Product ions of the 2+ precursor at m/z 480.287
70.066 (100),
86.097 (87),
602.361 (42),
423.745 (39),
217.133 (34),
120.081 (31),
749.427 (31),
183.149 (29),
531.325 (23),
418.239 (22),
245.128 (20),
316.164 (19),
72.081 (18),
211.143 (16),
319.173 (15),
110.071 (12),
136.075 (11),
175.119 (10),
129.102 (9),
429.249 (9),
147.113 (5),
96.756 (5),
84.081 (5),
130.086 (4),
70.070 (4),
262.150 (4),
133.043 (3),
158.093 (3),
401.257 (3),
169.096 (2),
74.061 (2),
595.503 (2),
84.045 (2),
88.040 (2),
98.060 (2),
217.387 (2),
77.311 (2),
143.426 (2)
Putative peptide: LPFAIVGSR [99%]
Bonds covered: 8 of 8 | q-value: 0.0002 | From protein: Septin (TRIADDRAFT_63948, B3RY64) | Residues: 234-242 | Observed mass: 958.559 Da
Peak labels:
70.066 (100) imm P,
86.097 (87) imm L/I,
602.361 (42) y6,
423.745 (39) y8^2,
217.133 (34) none,
120.081 (31) imm F,
749.427 (31) y7,
183.149 (29) a2,
531.325 (23) y5,
418.239 (22) y4,
245.128 (20) y2-NH3,
316.164 (19) internal PFA,
72.081 (18) imm V,
211.143 (16) b2,
319.173 (15) y3,
110.071 (12) none,
136.075 (11) none,
175.119 (10) y1,
129.102 (9) none,
429.249 (9) b4,
147.113 (5) none,
96.756 (5) none,
84.081 (5) none,
130.086 (4) none,
70.070 (4) none,
262.150 (4) y2,
133.043 (3) none,
158.093 (3) y1-NH3,
401.257 (3) none,
169.096 (2) none,
74.061 (2) none,
595.503 (2) none,
84.045 (2) none,
88.040 (2) none,
98.060 (2) none,
217.387 (2) none,
77.311 (2) none,
143.426 (2) none

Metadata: Origin (species): Trichoplax sp. H2. Recorded for this sample: material: whole animals. The protease here was trypsin. Fragmentation: HCD; instrument: Q Exactive.